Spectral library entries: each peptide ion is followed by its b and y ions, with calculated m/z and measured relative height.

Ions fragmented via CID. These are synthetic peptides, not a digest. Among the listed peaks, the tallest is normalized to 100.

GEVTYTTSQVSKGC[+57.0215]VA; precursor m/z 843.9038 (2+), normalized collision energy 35
286.140=5 b(3)
349.154=1 y(3)
387.187=3 b(4)
406.175=2 y(4)
468.234=1 y(9)++
518.758=1 y(10)++
534.270=16 y(5)
550.251=5 b(5)
569.282=3 y(11)++
621.302=26 y(6)
641.320=5 b(12)++
650.814=3 y(12)++
651.298=6 b(6)
669.830=6 b(13)++
701.338=10 y(13)++
720.371=17 y(7)
749.846=38 b(14)++
750.872=6 y(14)++
752.346=4 b(7)
799.380=100 b(15)++
815.393=3 y(15)++
848.429=1 y(8)
935.461=13 y(9)
967.437=6 b(9)
1036.509=11 y(10)
1066.505=19 b(10)
1137.557=20 y(11)
1153.537=9 b(11)
1281.632=15 b(12)
1300.620=6 y(12)
1338.654=4 b(13)
1401.668=2 y(13)
1498.684=7 b(14)
1500.736=1 y(14)
1597.753=1 b(15)

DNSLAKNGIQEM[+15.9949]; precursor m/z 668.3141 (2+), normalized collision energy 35
230.077=8 b(2)
295.096=19 y(2)
315.166=2 b(6)++
317.109=11 b(3)
372.188=1 b(7)++
418.203=1 y(7)++
423.154=33 y(3)
430.193=11 b(4)
453.721=2 y(8)++
457.241=3 b(9)++
501.230=36 b(5)
510.263=7 y(9)++
521.270=7 b(10)++
536.238=12 y(4)
553.779=24 y(10)++
585.791=21 b(11)++
593.260=27 y(5)
610.801=38 y(11)++
629.325=20 b(6)
707.303=41 y(6)
743.368=14 b(7)
800.390=10 b(8)
835.398=70 y(7)
906.435=100 y(8)
913.474=68 b(9)
1019.519=16 y(9)
1041.532=58 b(10)
1106.551=11 y(10)
1170.575=33 b(11)
1220.594=1 y(11)

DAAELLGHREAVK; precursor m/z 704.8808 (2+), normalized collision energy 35
246.181=3 y(2)
258.108=9 b(3)
317.218=6 y(3)
370.214=3 y(6)++
387.151=15 b(4)
404.203=1 b(8)++
446.261=6 y(4)
455.267=10 y(8)++
482.254=7 b(9)++
500.235=21 b(5)
511.809=13 y(9)++
546.775=19 b(10)++
576.330=11 y(10)++
582.294=99 b(11)++
602.362=20 y(5)
611.849=12 y(11)++
613.319=9 b(6)
631.828=100 b(12)++
647.367=41 y(12)++
670.341=11 b(7)
739.421=26 y(6)
796.442=76 y(7)
807.400=10 b(8)
909.526=35 y(8)
963.501=8 b(9)
1022.611=14 y(9)
1092.543=12 b(10)
1151.653=5 y(10)
1163.580=13 b(11)
1222.690=2 y(11)
1262.649=15 b(12)
1293.727=1 y(12)

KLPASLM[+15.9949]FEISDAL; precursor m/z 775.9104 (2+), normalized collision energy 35
242.186=3 b(2)
318.166=1 y(3)
339.239=1 b(3)
379.217=1 b(7)++
405.198=5 y(4)
410.276=3 b(4)
497.308=3 b(5)
517.273=2 b(9)++
518.282=5 y(5)
573.815=7 b(10)++
610.392=8 b(6)
617.331=4 b(11)++
647.325=4 y(6)
674.844=33 b(12)++
710.363=100 b(13)++
757.428=13 b(7)
794.393=4 y(7)
904.496=7 b(8)
941.428=6 y(8)
1033.539=13 b(9)
1054.513=3 y(9)
1141.545=5 y(10)
1146.623=32 b(10)
1212.582=1 y(11)
1233.655=8 b(11)
1309.634=21 y(12)
1348.682=4 b(12)
1419.719=1 b(13)
1422.719=1 y(13)

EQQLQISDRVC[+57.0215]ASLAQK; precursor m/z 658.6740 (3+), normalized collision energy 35
230.150=1 y(4)++
258.108=2 b(2)
275.171=1 y(2)
309.184=1 y(6)++
346.208=2 y(3)
386.167=1 b(3)
389.200=3 y(7)++
438.734=1 y(8)++
459.293=2 y(4)
499.251=2 b(4)
516.785=4 y(9)++
546.325=5 y(5)
549.781=2 b(9)++
574.298=17 y(10)++
599.315=4 b(10)++
617.814=100 y(11)++
627.310=5 b(5)
674.356=71 y(12)++
679.330=2 b(11)++
738.385=70 y(13)++
740.394=4 b(6)
758.365=1 b(13)++
777.392=20 y(7)
794.927=29 y(14)++
814.907=2 b(14)++
827.426=1 b(7)
850.425=5 b(15)++
858.957=26 y(15)++
876.461=3 y(8)
914.455=2 b(16)++
942.453=1 b(8)
1032.562=1 y(9)
1098.554=1 b(9)
1147.589=1 y(10)
1197.622=1 b(10)

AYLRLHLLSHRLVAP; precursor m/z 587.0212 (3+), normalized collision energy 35
187.108=3 y(2)
235.108=1 b(2)
252.650=1 b(4)++
278.184=1 y(5)++
286.176=1 y(3)
309.192=1 b(5)++
346.714=2 y(6)++
348.192=1 b(3)
377.722=10 b(6)++
390.230=3 y(7)++
399.260=2 y(4)
434.264=15 b(7)++
446.772=3 y(8)++
490.806=16 b(8)++
503.314=7 y(9)++
504.293=5 b(4)
534.322=9 b(9)++
555.361=24 y(5)
571.843=14 y(10)++
602.851=2 b(10)++
617.377=2 b(5)
628.385=2 y(11)++
680.902=5 b(11)++
692.420=6 y(6)
706.436=5 y(12)++
737.444=6 b(12)++
754.436=13 b(6)
762.978=8 y(13)++
779.452=18 y(7)
786.978=37 b(13)++
822.496=100 b(14)++
844.510=1 y(14)++
867.520=4 b(7)
892.536=7 y(8)
980.604=1 b(8)
1005.620=1 y(9)
1067.636=1 b(9)

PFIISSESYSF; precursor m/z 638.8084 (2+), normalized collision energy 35
245.128=26 b(2)
253.118=65 y(2)
358.213=47 b(3)
416.182=22 y(3)
471.297=80 b(4)
503.214=91 y(4)
558.329=41 b(5)
632.256=11 y(5)
645.361=12 b(6)
719.288=33 y(6)
774.403=98 b(7)
806.320=91 y(7)
861.435=25 b(8)
919.404=55 y(8)
1024.499=88 b(9)
1032.488=5 y(9)
1111.531=100 b(10)

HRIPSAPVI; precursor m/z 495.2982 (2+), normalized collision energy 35
231.170=1 y(2)
252.656=1 b(4)++
294.167=5 b(2)
296.172=1 b(5)++
328.223=15 y(3)
331.690=3 b(6)++
380.217=28 b(7)++
399.260=2 y(4)
407.251=6 b(3)
429.751=100 b(8)++
486.292=19 y(5)
504.304=1 b(4)
583.345=5 y(6)
591.336=1 b(5)
662.373=33 b(6)
696.429=6 y(7)
759.426=1 b(7)
852.530=1 y(8)
858.494=5 b(8)

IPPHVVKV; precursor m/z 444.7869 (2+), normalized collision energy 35
211.144=17 b(2)
223.132=1 b(4)++
246.181=16 y(2)
272.666=3 b(5)++
291.192=3 y(5)++
308.197=2 b(3)
339.719=16 y(6)++
345.250=72 y(3)
386.247=100 b(7)++
388.245=99 y(7)++
444.318=1 y(4)
445.256=1 b(4)
544.324=75 b(5)
581.377=2 y(5)
643.393=31 b(6)
678.430=67 y(6)
771.488=54 b(7)
775.482=11 y(7)

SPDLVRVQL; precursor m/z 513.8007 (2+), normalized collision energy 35
185.092=7 b(2)
258.169=1 y(4)++
260.160=7 y(2)
300.119=18 b(3)
359.229=5 y(3)
364.245=1 y(6)++
384.224=6 b(7)++
413.203=25 b(4)
421.758=5 y(7)++
448.253=100 b(8)++
470.285=30 y(8)++
614.398=51 y(5)
668.373=13 b(6)
727.482=13 y(6)
767.441=22 b(7)
842.509=19 y(7)
895.500=17 b(8)
939.562=1 y(8)

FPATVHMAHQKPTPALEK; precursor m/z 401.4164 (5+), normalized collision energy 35
147.113=3 y(1)
195.123=2 y(3)++
245.128=4 b(2)
276.155=4 y(2)
279.168=17 y(5)++
295.180=1 y(8)+++
316.166=1 b(3)
327.174=3 b(6)++
329.692=1 y(6)++
331.497=7 b(9)+++
337.866=1 y(9)+++
374.183=2 b(10)+++
378.219=2 y(7)++
383.552=4 y(10)+++
389.239=37 y(3)
392.694=100 b(7)++
407.231=1 y(11)+++
416.882=1 b(11)+++
417.213=2 b(4)
428.213=9 b(8)++
442.266=1 y(8)++
449.233=2 b(12)+++
460.277=61 y(4)
482.915=20 b(13)+++
496.742=10 b(9)++
506.295=6 y(9)++
515.266=1 b(14)+++
516.282=1 b(5)
529.621=4 y(14)+++
538.945=17 b(15)+++
557.329=10 y(5)
560.771=1 b(10)++
563.303=8 y(15)+++
574.825=1 y(10)++
576.640=7 b(16)+++
586.982=4 y(16)+++
610.343=1 y(11)++
619.654=1 b(17)+++
624.819=1 b(11)++
653.341=1 b(6)
658.377=1 y(6)
673.345=1 b(12)++
675.864=1 y(12)++
723.869=1 b(13)++
744.393=1 y(13)++
755.430=2 y(7)
807.914=1 b(15)++
855.418=1 b(8)
864.456=1 b(16)++
883.525=1 y(8)
928.496=1 y(17)++
992.477=1 b(9)